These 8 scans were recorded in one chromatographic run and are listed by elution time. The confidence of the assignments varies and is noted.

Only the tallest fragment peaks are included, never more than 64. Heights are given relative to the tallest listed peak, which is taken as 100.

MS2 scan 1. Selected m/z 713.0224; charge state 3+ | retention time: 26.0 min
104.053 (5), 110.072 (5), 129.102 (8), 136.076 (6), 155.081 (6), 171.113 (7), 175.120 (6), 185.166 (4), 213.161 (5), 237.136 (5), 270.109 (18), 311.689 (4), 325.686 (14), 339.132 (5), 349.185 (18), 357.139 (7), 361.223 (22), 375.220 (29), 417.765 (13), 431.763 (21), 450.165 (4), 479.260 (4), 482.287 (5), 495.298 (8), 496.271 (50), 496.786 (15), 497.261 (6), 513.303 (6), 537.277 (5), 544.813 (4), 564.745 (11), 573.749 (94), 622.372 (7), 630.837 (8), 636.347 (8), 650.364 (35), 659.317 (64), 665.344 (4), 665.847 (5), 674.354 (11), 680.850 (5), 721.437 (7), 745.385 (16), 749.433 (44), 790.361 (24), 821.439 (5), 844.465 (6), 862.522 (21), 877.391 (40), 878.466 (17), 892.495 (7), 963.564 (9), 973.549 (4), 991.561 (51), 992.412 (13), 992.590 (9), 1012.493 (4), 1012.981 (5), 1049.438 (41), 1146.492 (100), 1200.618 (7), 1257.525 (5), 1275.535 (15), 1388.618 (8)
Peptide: LGDKVHVLEPGDSMYFSSR
Posterior probability: 99%
Modified residues: none; Bonds covered: 14 of 18
Ions assigned: immonium M 104.05 | immonium H 110.07 | immonium Y 136.08 | internal PG 155.08 | b2+ 171.11 | y1+ 175.12 | internal VL-CO 185.17 | internal VL 213.16 | internal VH 237.14 | internal PGD 270.11 | b6++ 325.69 | y3+ 349.19 | internal PGDS 357.14 | b7++ 375.22 | b8++ 431.76 | internal HVLE 479.26 | b5-H2O+ 495.30 | b5+ 513.30 | b10++ 544.81 | y10-H2O++ 564.75 | y10++ 573.75 | a6+ 622.37 | b12++ 630.84 | b6+ 650.36 | y5+ 659.32 | b13-H2O++ 665.34 | b13-H2O++ 13C 665.85 | b13++ 674.35 | a7+ 721.44 | b7+ 749.43 | y6+ 790.36 | b8+ 862.52 | y7+ 877.39 | a9+ 963.56 | b9-H2O+ 973.55 | b9+ 991.56 | y8+ 992.41 | y18++ 1012.49 | y9+ 1049.44 | y10+ 1146.49 | y11-H2O+ 1257.53 | y11+ 1275.54 | y12+ 1388.62

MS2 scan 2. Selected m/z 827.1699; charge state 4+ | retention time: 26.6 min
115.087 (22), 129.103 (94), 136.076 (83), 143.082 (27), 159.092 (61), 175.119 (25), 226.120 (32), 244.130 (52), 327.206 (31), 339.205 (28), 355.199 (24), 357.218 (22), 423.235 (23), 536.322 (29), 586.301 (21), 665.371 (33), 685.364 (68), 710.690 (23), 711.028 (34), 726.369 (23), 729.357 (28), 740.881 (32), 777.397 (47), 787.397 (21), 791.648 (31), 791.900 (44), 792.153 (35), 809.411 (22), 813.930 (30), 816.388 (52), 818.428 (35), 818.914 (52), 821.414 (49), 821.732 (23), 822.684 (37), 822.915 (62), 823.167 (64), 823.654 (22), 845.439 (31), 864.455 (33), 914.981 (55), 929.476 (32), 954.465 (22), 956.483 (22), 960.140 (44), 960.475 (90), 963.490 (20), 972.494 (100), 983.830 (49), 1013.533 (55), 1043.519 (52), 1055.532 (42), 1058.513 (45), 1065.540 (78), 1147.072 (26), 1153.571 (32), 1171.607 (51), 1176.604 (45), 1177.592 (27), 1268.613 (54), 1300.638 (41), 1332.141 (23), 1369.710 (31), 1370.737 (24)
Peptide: AATLASKDSPAYWDTTKEPTKSQYELFTR
Posterior probability: 99%
Modified residues: none; Bonds covered: 21 of 28
Ions assigned: a2+ 115.09 | immonium Y 136.08 | b2+ 143.08 | immonium W 159.09 | y1+ 175.12 | b3-H2O+ 226.12 | b3+ 244.13 | internal PTK 327.21 | b4-H2O+ 339.21 | internal KEP 355.20 | b4+ 357.22 | y3+ 423.24 | y4+ 536.32 | y5+ 665.37 | y11++ 685.36 | y17+++ 710.69 | y17+++ 13C 711.03 | y12-H2O++ 740.88 | y27++++ 791.65 | y27++++ 13C 791.90 | y27++++ 13C2 792.15 | y28++++ 809.41 | y13++ 813.93 | prec-NH3++++ 822.92 | prec-NH3++++ 13C 823.17 | b9+ 845.44 | y14++ 864.46 | y15++ 914.98 | y7+ 956.48 | y24+++ 960.14 | y24+++ 13C 960.48 | y16-H2O++ 963.49 | y16++ 972.49 | y25+++ 983.83 | b11+ 1013.53 | y8+ 1043.52 | y17++ 1065.54 | y18++ 1147.07 | y9+ 1171.61 | b12+ 1176.60 | y22++ 1332.14 | y11+ 1369.71

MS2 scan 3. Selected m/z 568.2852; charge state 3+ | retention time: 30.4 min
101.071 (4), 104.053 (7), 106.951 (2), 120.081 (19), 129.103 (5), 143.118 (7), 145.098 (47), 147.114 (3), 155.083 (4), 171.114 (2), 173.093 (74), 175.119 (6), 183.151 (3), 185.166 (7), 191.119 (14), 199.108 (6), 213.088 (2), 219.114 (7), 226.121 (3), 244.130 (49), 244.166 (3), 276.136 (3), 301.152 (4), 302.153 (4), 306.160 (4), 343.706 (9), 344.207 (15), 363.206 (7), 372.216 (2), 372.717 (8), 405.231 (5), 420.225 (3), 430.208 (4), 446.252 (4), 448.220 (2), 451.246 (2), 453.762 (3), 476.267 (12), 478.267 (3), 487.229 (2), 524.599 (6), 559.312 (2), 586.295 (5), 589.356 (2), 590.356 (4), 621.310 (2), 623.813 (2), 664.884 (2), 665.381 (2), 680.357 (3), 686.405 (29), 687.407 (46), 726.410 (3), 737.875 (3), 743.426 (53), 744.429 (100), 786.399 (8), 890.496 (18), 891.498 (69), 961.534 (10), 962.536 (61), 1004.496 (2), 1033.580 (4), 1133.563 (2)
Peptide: MPDLIEFAEKHNMK
Posterior probability: 90%
Modified residues: none; Bonds covered: 7 of 13
Ions assigned: immonium M 104.05 | immonium F 120.08 | y1-H2O+ 129.10 | y1+ 147.11 | y10++ 623.81 | y11++ 680.36 | y12++ 737.88 | y6+ 786.40 | y8+ 1004.50 | y9+ 1133.56
Probable second peptide in the scan: TAAFGPIAVMR, charge 2, m/z 567.31; its peaks: b2+ 173.09 | y1+ 175.12 | b3+ 244.13 | y2+ 306.16 | y3+ 405.23 | b5+ 448.22 | y4+ 476.27 | y6+ 686.41 | y7+ 743.43 | y8+ 890.50 | y9+ 961.53

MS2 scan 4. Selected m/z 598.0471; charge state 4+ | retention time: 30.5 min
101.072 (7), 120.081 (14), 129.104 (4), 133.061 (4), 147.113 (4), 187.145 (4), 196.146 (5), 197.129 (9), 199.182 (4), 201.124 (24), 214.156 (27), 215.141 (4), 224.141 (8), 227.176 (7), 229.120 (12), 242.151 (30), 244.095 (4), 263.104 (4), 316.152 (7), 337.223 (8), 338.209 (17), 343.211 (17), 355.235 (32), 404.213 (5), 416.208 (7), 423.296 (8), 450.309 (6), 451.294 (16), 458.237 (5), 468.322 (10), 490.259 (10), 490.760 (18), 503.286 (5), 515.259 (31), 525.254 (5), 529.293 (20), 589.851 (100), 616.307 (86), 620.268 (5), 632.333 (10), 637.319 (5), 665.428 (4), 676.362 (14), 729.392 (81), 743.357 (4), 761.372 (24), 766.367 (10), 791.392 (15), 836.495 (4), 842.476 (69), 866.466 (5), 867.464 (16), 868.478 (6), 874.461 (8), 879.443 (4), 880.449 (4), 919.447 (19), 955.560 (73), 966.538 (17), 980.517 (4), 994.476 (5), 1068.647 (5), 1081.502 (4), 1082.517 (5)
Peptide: RMENFIEEQQFFAGRYPAR
Posterior probability: 60%
Alternative assignments: something else 40%
Ions assigned: immonium Q 101.07 | immonium F 120.08 | y3+ 343.21 | b6+ 791.39
Probable second peptide in the scan: QLLLLTGDAPR, charge 2, m/z 598.86; its peaks: b2+ 242.15 | b3+ 355.24 | y4+ 458.24 | y5+ 515.26 | y6+ 616.31 | y7+ 729.39 | y8+ 842.48 | y9+ 955.56 | y10+ 1068.65

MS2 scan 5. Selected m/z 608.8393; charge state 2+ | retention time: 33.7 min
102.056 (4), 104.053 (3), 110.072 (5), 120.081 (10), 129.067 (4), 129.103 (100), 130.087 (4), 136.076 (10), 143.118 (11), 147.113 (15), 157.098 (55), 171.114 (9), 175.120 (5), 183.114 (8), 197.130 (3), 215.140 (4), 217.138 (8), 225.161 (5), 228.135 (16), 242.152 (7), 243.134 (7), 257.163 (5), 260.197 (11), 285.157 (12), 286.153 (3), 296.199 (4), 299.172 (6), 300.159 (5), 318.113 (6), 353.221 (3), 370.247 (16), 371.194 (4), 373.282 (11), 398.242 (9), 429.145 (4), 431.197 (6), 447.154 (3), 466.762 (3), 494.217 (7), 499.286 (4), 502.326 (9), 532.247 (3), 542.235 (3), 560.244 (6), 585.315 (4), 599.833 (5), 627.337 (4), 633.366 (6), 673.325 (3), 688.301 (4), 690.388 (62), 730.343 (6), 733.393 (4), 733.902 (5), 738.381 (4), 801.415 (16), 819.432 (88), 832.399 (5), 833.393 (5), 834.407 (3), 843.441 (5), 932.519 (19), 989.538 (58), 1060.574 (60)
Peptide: GVAGLEGMELLK
Posterior probability: 99%
Modified residues: none; Bonds covered: 10 of 11
Ions assigned: immonium E 102.06 | immonium M 104.05 | internal AG 129.07 | a2+ 129.10 | y1-NH3+ 130.09 | internal VA-CO 143.12 | y1+ 147.11 | b2+ 157.10 | internal VA 171.11 | internal LE-CO 215.14 | b3+ 228.14 | internal AGL 242.15 | internal LE 243.13 | a4+ 257.16 | y2+ 260.20 | b4+ 285.16 | internal GLE 300.16 | internal EGM 318.11 | a5+ 370.25 | internal AGLE 371.19 | y3+ 373.28 | b5+ 398.24 | internal LEGM 431.20 | internal EGME 447.15 | y8++ 466.76 | y4+ 502.33 | prec-H2O++ 599.83 | y5+ 633.37 | y6+ 690.39 | y7-H2O+ 801.42 | y7+ 819.43 | y8+ 932.52 | y9+ 989.54 | y10+ 1060.57

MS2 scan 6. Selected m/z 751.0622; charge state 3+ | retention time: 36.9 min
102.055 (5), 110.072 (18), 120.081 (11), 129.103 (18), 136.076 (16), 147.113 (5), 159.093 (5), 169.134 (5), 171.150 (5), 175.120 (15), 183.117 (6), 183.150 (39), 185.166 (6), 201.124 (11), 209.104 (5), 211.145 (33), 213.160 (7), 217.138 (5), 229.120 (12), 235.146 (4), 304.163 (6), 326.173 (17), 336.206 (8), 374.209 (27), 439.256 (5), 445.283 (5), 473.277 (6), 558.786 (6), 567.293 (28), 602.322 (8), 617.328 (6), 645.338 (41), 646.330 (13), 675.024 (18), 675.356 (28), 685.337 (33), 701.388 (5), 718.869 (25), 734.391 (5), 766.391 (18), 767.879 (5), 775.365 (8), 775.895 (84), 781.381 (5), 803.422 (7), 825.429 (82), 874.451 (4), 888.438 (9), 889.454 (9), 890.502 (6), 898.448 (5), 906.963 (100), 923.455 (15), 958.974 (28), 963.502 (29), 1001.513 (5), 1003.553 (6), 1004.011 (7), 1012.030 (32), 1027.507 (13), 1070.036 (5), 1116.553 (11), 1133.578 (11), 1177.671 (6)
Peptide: LDPLYVNFGVPGTEMSSLRR
Posterior probability: 90%
Modified residues: none; Bonds covered: 9 of 19
Ions assigned: immonium E 102.06 | immonium F 120.08 | immonium Y 136.08 | y1+ 175.12 | internal PL-CO 183.15 | a2+ 201.12 | internal PL 211.15 | b2+ 229.12 | b3+ 326.17 | internal PLY 374.21 | b4+ 439.26 | internal PLYV 473.28 | y10-NH3++ 558.79 | y10++ 567.29 | b5+ 602.32 | y12++ 645.34 | y18+++ 675.02 | y18+++ 13C 675.36 | b6+ 701.39 | y13++ 718.87 | internal PLYVNF 734.39 | y14++ 775.90 | y15++ 825.43 | y16-NH3++ 898.45 | y16++ 906.96 | y17++ 963.50 | b9-H2O+ 1001.51 | y18++ 1012.03 | y10-NH3+ 1116.55 | y10+ 1133.58

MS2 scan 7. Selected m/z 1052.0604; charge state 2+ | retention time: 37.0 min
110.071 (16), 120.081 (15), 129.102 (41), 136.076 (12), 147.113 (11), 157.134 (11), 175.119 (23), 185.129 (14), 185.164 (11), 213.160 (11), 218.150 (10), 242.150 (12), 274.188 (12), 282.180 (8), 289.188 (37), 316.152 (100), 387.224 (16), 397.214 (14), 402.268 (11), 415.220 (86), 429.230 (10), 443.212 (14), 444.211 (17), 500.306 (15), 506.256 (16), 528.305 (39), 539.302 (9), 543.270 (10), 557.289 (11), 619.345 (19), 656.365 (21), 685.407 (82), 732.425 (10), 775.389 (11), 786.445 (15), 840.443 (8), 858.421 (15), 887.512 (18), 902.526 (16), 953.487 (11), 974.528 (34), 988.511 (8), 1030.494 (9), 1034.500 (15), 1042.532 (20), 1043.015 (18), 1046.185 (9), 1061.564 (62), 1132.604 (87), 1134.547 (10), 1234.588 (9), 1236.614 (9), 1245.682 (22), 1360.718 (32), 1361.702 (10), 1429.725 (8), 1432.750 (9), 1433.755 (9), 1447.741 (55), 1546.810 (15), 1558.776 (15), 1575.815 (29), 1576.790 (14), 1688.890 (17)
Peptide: SDLVLQSDIASSTTPWIAAK
Posterior probability: 99%
Modified residues: none; Bonds covered: 16 of 19
Ions assigned: y1-H2O+ 129.10 | y1+ 147.11 | internal IA-CO 157.13 | internal IA 185.13 | internal LV-CO 185.16 | internal LV 213.16 | y2+ 218.15 | internal LQ 242.15 | y3+ 289.19 | b3+ 316.15 | a4+ 387.22 | b4-H2O+ 397.21 | y4+ 402.27 | b4+ 415.22 | internal LQSD 444.21 | a5+ 500.31 | b5+ 528.31 | internal PWIAA 539.30 | b6+ 656.37 | y6+ 685.41 | y7+ 786.45 | b8+ 858.42 | y8+ 887.51 | b9-H2O+ 953.49 | y9+ 974.53 | b10+ 1042.53 | y10+ 1061.56 | y11+ 1132.60 | y12+ 1245.68 | y13+ 1360.72 | y14-H2O+ 1429.73 | y14+ 1447.74 | y15-NH3+ 1558.78 | y15+ 1575.82 | y16+ 1688.89

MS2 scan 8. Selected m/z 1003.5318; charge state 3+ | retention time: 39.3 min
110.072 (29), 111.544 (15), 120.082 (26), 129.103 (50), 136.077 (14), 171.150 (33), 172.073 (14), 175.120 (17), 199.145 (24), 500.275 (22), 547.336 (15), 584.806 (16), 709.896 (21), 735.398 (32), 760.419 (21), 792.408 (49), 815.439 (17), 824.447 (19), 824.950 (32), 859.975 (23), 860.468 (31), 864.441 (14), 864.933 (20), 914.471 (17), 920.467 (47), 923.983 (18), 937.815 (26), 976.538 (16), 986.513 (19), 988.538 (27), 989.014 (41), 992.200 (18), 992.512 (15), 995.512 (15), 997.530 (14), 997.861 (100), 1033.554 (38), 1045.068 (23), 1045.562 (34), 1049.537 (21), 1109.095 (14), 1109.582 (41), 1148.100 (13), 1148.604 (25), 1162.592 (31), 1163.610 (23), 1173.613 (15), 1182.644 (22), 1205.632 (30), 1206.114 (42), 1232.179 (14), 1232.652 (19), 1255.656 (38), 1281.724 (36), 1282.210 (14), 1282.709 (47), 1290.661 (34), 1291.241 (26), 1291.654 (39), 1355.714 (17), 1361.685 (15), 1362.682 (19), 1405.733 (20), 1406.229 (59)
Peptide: VVTEAVNAIREVHTQAQELQGAMSTLGR
Posterior probability: 99%
Modified residues: none; Bonds covered: 16 of 27
Ions assigned: immonium H 110.07 | a2+ 171.15 | y1+ 175.12 | b2+ 199.15 | b5+ 500.28 | b13++ 709.90 | y7+ 735.40 | b14++ 760.42 | y8+ 792.41 | b15-H2O++ 815.44 | b15++ 824.45 | b15++ 13C 824.95 | b16++ 859.98 | y16++ 864.44 | y9+ 920.47 | b17++ 923.98 | b18++ 988.54 | prec-H2O+++ 997.53 | prec-NH3+++ 997.86 | y10+ 1033.55 | b19++ 1045.07 | b19++ 13C 1045.56 | b20++ 1109.10 | y21++ 1148.60 | y11+ 1162.59 | b11+ 1182.64 | y22++ 1205.63 | b12+ 1281.72 | y12+ 1290.66 | y12+ 13C 1291.65 | y13+ 1361.69 | y13+ 13C 1362.68 | y26++ 1405.73 | y26++ 13C 1406.23

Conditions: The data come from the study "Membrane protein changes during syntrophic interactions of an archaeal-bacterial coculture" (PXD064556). Species listed for the study: Nitratidesulfovibrio vulgaris str. Hildenborough and Methanococcus maripaludis S2. The study examines how membrane proteins change when the methanogenic archaeon Methanococcus maripaludis grows in syntrophic coculture with the bacterium Desulfovibrio vulgaris. Monocultures of each partner and cocultures were grown anaerobically in CCMA medium to stationary phase, in 5 biological replicates each, and analysed by label-free proteomics. Enzyme used for proteolysis: trypsin. Instrument = Orbitrap Exploris 480; fragmentation = HCD.